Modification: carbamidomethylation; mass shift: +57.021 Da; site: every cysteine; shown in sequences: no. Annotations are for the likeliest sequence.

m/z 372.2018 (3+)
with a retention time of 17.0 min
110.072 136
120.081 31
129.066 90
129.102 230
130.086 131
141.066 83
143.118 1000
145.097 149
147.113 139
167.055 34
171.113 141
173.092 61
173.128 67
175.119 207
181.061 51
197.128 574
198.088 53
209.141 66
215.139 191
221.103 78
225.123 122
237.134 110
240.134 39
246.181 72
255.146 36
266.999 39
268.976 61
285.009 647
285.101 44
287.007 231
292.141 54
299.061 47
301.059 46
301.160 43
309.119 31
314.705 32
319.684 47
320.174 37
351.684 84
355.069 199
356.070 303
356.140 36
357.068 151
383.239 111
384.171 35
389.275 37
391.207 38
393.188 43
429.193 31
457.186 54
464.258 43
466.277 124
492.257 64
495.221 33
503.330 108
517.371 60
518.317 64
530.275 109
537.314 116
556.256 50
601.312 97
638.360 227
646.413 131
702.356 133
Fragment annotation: 147.113 y1; 246.181 y2; 383.239 y3; 530.275 y4; 601.312 y5; 301.160 y5^2+; 702.356 y6; 351.684 y6^2+; 129.102 y1-H2O; 130.086 y1-NH3; 466.277 y4-CH4SO; 537.314 y5-CH4SO; 638.360 y6-CH4SO; 319.684 y6-CH4SO^2+; 225.123 b2-H2O; 215.139 a2; 110.072 imm. H
Peptide: ELGITAM[Oxidation]HVK, 0.99
Formula: C48H83N13O15S
Precursor error: -1.5 ppm
Share of listed intensity explained: 27%
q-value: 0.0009
Order not shown by the fragments: E1-I4

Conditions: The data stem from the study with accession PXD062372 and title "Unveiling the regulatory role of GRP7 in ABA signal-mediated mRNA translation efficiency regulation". The sample material stems from Arabidopsis thaliana. The sample: material: seedlings, 3 days old; strain: Col-0; genotype: pACTIN2::FLAG-eL18y transgenic; extract: anti-FLAG immunoprecipitate; method: in-gel digest, nanoLC-MS/MS Q Exactive. Digested with trypsin. Fragmentation method: HCD.